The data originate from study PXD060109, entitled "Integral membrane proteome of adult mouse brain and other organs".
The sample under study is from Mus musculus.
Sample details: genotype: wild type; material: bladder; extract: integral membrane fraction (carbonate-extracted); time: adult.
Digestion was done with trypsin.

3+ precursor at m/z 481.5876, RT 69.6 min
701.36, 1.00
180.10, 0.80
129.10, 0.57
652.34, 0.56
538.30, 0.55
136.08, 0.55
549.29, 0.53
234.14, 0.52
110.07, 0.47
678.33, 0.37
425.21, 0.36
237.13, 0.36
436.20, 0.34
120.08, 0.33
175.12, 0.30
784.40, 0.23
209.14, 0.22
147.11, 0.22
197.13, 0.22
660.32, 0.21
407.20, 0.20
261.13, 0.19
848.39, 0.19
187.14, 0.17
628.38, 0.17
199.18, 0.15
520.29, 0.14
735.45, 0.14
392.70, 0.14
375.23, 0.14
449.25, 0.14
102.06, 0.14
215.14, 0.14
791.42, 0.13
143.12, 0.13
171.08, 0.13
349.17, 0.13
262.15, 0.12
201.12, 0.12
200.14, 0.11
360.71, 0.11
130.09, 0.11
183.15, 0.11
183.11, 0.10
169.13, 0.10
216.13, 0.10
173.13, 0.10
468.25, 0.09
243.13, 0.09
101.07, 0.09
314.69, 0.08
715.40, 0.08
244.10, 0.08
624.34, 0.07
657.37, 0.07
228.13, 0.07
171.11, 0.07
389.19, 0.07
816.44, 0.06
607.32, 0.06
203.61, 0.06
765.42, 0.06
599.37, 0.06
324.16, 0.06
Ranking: {"HVSTLNIQ[Deamidated]LSDSK": 0.99}
Modifications: deamidation on Q8; Formula: C61H103N17O23; Stretches of unproven order: H1-V2
Ion assignments:
imm H: 110.07
y1-H2O: 129.10
y1-NH3: 130.09
y1: 147.11
internal-LS-CO: 173.13
internal-LS-H2O: 183.11
internal-TL-CO: 187.14
internal-TL-H2O: 197.13
internal-LN-CO: 200.14
internal-LS: 201.12
a2: 209.14
internal-TL: 215.14
y2-H2O: 216.13
internal-LN: 228.13
y2: 234.14
b2: 237.13
internal-IQ[Deamidated]: 243.13
b3: 324.16
y3: 349.17
b4-H2O: 407.20
b4: 425.21
y4: 436.20
b5-H2O: 520.29
b5: 538.30
y5: 549.29
a6: 624.34
b6: 652.34
y6-H2O: 660.32
y6: 678.33
b7: 765.42